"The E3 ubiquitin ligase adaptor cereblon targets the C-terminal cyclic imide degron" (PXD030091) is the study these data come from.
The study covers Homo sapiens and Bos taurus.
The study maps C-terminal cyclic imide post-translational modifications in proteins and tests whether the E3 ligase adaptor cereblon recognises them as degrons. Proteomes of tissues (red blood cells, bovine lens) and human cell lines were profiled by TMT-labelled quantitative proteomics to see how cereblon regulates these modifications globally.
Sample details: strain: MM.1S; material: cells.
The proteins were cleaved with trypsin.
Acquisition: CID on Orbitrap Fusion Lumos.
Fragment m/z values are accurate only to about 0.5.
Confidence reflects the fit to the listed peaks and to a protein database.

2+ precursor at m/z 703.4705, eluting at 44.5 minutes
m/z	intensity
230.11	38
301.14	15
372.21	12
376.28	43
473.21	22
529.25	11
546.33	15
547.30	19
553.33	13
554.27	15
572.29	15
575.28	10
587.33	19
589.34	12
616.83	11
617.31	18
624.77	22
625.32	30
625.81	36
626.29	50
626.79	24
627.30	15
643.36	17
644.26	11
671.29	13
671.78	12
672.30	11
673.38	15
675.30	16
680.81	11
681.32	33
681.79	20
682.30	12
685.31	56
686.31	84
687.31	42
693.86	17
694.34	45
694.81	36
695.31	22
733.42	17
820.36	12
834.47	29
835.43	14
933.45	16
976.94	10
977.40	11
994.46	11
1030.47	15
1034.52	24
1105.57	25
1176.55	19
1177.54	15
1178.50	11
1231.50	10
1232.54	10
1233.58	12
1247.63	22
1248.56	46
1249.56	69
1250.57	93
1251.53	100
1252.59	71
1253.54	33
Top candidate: (tmt)-AATVTK(tmt)K(tmt)
How sure: confident
Mods: a TMT 6/10/11-plex tag on the N-terminus, a TMT 6/10/11-plex tag on K6 and a TMT 6/10/11-plex tag on K7; Chemical formula: C55[13C]12H119N12[15N]3O16; Calculated monoisotopic mass: 1404.9273 Da; Mass error: -0.6 ppm; Matched intensity: 20%; Observed mass: 1404.926 Da; Residues whose order the peaks leave open: none
Fragment ions: 376.28: y1, 733.42: y2, 834.47: y3, 933.45: y4, 1034.52: y5, 1105.57: y6, 553.33: y6++, 301.14: b1, 372.21: b2, 473.21: b3, 572.29: b4, 673.38: b5, 1030.47: b6, 554.27: b4-H2O, 694.34: precursor-H2O++, 835.43: y3 M+1